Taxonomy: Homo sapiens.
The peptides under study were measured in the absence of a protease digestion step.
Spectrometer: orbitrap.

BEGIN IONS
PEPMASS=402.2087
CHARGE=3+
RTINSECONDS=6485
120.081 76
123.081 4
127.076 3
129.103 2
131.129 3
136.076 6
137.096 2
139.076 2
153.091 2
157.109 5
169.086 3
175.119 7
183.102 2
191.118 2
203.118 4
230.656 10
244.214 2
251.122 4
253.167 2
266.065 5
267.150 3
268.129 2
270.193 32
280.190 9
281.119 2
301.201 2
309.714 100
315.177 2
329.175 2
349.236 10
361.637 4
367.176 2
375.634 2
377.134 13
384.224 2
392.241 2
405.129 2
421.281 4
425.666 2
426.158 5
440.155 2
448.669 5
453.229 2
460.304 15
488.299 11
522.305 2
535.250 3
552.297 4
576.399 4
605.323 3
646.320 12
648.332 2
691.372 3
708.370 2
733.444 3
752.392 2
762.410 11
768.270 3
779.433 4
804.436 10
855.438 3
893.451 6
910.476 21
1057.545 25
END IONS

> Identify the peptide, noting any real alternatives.
FFMARVFMR
Confidence in the match: secure, 99%
Not ruled out: none found

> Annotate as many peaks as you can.
120.081 [Imm-F], 157.109 [y1-H2O+], 175.119 [y1+], 267.150 [a2+], 453.229 [y3+], 552.297 [y4+], 691.372 [y5-NH3+], 752.392 [b6+], 762.410 [y6-NH3+], 779.433 [y6+], 893.451 [y7-NH3+], 910.476 [y7+], 1057.545 [y8+]

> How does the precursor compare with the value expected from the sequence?
Against the calculated m/z of 402.2088, the error is -0.2 ppm.

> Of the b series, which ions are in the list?
b6.